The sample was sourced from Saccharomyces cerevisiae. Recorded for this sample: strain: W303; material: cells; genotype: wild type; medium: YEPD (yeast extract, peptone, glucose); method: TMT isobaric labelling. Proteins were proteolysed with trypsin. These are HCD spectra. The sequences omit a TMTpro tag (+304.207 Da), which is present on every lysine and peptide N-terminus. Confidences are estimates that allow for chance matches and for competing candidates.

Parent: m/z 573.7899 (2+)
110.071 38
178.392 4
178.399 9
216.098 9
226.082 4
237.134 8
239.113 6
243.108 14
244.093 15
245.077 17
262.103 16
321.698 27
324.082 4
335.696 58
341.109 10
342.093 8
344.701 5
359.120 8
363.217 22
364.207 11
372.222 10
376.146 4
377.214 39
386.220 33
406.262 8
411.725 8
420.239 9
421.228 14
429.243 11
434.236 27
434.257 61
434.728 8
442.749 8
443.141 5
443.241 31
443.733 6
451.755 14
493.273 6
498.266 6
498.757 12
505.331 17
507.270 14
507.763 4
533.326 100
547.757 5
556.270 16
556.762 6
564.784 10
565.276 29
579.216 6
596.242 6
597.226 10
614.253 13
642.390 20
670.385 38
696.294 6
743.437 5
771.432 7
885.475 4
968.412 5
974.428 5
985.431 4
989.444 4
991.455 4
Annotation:
110.071 → H immonium
216.098 → internal TN
237.134 → internal VH
239.113 → internal HT
243.108 → internal NQ
244.093 → y_2-18
245.077 → y_2-17
262.103 → y_2
359.120 → y_3-17
376.146 → y_3
377.214 → b_4-18(2+)
386.220 → b_4(2+)
406.262 → a_1
434.236 → b_5-18(2+)
434.257 → b_1
434.728 → b_5-17(2+)
443.241 → b_5(2+)
498.266 → b_6-18(2+)
498.757 → b_6-17(2+)
505.331 → a_2
507.270 → b_6(2+)
533.326 → b_2
564.784 → parent-18(2+)
565.276 → parent-17(2+)
596.242 → y_5-18
597.226 → y_5-17
614.253 → y_5
642.390 → a_3
670.385 → b_3
696.294 → y_6-17
743.437 → a_4
771.432 → b_4
885.475 → b_5
Peptide matches:
1. EVHTNQD (confidence 0.98)
Chemical formula: C41[13C]7H76N12[15N]2O18; Calculated mass: 1145.5638 Da; Precursor mass error: +1.3 ppm; Matched intensity: 67%; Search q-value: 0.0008; Observed mass: 1145.565 Da; Peptide ends: one end was not made by the enzyme; Residues the ladder does not order: none